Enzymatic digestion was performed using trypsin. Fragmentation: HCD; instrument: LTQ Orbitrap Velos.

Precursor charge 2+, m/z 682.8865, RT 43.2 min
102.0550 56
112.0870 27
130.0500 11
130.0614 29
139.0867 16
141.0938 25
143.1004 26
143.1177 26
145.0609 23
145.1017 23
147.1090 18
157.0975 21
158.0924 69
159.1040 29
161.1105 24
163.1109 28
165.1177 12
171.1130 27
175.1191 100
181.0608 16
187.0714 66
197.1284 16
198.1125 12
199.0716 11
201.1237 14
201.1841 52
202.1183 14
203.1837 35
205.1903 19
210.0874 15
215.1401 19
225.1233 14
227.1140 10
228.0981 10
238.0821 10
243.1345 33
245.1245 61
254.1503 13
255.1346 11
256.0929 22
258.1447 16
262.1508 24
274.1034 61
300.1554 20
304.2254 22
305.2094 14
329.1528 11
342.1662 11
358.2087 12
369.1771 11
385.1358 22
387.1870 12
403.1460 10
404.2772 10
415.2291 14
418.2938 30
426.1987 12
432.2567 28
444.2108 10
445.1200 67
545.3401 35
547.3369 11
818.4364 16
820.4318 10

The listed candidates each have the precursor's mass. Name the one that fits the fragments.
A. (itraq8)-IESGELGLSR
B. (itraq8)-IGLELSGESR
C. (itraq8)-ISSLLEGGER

A, i.e. (itraq8)-IESGELGLSR. b and y ions matched to peaks: 8 for A, 3 for B and 2 for C.

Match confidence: 0.99
Peak annotations: 102.06 (immonium E); 112.09 (immonium R-NH3); 158.09 (y1-NH3); 175.12 (y1); 245.12 (y2-NH3); 256.09 (int(ESG-H2O)); 258.14 (int(GLS)); 262.15 (y2); 274.10 (int(ESG)); 300.16 (int(GEL)); 305.21 (tag ion); 358.21 (y3-NH3); 387.19 (int(SGEL)); 403.15 (int(ESGE)); 415.23 (y4-NH3); 418.29 (b1); 432.26 (y4); 545.34 (y5); 547.34 (b2); 818.44 (y8); 820.43 (b5)